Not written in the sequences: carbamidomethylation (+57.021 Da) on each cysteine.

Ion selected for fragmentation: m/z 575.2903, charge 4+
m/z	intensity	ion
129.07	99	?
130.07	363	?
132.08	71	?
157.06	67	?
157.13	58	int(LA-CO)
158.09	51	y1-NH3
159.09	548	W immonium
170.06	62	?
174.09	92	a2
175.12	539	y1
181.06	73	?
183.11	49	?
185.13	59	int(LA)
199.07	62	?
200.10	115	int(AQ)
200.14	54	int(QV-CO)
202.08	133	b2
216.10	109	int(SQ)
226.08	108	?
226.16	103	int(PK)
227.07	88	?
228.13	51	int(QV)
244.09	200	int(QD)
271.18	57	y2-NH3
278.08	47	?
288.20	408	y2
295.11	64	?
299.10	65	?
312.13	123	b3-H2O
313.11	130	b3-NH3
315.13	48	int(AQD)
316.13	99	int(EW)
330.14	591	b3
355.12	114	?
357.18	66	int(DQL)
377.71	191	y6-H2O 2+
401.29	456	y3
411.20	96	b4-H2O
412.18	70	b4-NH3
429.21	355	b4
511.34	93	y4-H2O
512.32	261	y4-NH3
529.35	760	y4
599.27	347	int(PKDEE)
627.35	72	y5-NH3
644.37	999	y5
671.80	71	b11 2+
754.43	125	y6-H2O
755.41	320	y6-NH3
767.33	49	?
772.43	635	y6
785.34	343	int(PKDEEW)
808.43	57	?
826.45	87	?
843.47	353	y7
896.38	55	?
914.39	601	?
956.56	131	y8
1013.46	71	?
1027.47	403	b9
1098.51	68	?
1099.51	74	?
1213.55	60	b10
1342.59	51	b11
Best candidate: NSQVPKDEEWELAQDQLIR
Match probability: 99%
Modifications: none | Formula: C99H156N28O35 | Calculated mass: 2297.1288 Da | Error: +1.4 ppm | Share of listed intensity explained: 80% | Cleavages seen: 13 of 18 | Species: Homo sapiens | Measured neutral mass: 2297.132 Da | Order not shown by the fragments: N1-S2, P5-E9

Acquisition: The sample was sourced from Homo sapiens. Protease: trypsin. Method used for fragmentation: HCD.